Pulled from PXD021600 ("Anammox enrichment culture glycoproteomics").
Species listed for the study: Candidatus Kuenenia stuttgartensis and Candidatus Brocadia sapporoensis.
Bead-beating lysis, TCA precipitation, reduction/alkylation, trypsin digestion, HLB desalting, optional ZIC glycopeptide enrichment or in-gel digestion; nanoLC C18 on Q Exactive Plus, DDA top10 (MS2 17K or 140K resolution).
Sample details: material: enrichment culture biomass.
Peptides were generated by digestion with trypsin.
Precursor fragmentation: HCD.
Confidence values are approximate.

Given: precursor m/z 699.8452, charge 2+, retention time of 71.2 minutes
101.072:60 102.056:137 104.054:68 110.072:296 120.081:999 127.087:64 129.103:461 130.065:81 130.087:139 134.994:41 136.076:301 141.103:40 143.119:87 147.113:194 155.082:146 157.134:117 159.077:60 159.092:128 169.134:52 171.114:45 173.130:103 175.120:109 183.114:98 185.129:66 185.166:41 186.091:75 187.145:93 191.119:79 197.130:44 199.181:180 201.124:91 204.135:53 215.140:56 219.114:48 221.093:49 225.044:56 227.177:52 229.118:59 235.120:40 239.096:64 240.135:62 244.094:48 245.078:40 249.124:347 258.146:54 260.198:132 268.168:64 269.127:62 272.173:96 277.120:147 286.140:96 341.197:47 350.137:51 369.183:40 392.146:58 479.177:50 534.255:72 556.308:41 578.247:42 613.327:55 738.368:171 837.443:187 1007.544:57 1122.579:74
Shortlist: {"FEDGIVGYEELK": "99%"}
Modifications: none | Molecular formula: C64H95N13O22 | Monoisotopic mass: 1397.6715 Da | Precursor error: +3.1 ppm | Species: Kuenenia stuttgartiensis
Peak assignments: 102.056 = Imm-E, 120.081 = Imm-F, 129.103 = y1-18, 130.087 = y1-17, 136.076 = Imm-Y, 147.113 = y1, 249.124 = a2, 260.198 = y2, 277.120 = b2, 286.140 = int(DGI), 350.137 = int(GYE), 392.146 = b3, 479.177 = int(GYEE), 738.368 = y6, 837.443 = y7, 1007.544 = y9, 1122.579 = y10